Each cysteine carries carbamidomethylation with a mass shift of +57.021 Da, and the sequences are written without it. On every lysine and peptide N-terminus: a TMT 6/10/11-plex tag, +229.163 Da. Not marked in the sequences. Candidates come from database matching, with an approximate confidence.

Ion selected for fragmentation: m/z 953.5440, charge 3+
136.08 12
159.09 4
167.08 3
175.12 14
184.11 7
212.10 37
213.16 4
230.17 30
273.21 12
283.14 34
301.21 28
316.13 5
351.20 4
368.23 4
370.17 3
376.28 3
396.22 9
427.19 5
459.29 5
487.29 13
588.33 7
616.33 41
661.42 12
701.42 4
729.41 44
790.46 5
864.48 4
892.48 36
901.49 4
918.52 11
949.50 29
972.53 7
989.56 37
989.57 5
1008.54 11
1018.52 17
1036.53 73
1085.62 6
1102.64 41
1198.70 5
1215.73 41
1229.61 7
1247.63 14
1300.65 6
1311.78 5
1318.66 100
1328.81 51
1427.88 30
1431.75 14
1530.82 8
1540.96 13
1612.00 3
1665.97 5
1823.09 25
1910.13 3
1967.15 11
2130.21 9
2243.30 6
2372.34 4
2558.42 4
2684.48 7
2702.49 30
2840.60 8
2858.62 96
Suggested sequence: AWELYGSPNALVLLIAQEKER [99%]
Modified residues: only the fixed ones
Molecular formula: C126[13C]8H214N30[15N]2O36
Error: -0.2 ppm
Share of listed intensity explained: 94%
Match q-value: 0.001
Organism: Homo sapiens
Precursor neutral mass: 2857.610 Da
Residues the ladder does not order: P8-N9, K19-E20
Peak labels: {"136.08": "immonium Y", "159.09": "immonium W", "175.12": "y1", "184.11": "internal PN-CO", "212.10": "internal PN", "213.16": "internal LV", "230.17": "tag ion", "273.21": "a1", "283.14": "internal PNA", "301.21": "b1", "316.13": "internal WE", "370.17": "internal SPNA", "396.22": "internal PNAL", "459.29": "a2", "487.29": "b2", "588.33": "a3", "616.33": "b3", "661.42": "y3", "701.42": "a4", "729.41": "b4", "790.46": "y4", "864.48": "a5", "892.48": "b5", "901.49": "y5-NH3", "918.52": "y5", "949.50": "b6", "972.53": "y6-NH3", "989.56": "y6", "1008.54": "a7", "1018.52": "b7-H2O", "1036.53": "b7", "1085.62": "y7-NH3", "1102.64": "y7", "1198.70": "y8-NH3", "1215.73": "y8", "1229.61": "b9-H2O", "1247.63": "b9", "1300.65": "b10-H2O", "1311.78": "y9-NH3", "1318.66": "b10", "1328.81": "y9", "1427.88": "y10", "1431.75": "b11", "1530.82": "b12", "1540.96": "y11", "1612.00": "y12", "1823.09": "y14", "1910.13": "y15", "1967.15": "y16", "2130.21": "y17", "2243.30": "y18", "2372.34": "y19", "2558.42": "y20", "2858.62": "precursor"}

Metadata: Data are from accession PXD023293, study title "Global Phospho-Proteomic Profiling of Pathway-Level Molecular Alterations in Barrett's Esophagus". The sample under study is from Homo sapiens. Conditions of this sample: material: esophageal biopsy; multiplexed: Barrett's esophagus, paired adjacent normal and non-Barrett's control biopsies. The sample was digested using trypsin. MS used: Q Exactive HF-X. Charge deconvolution was applied to those fragments whose charge was readable.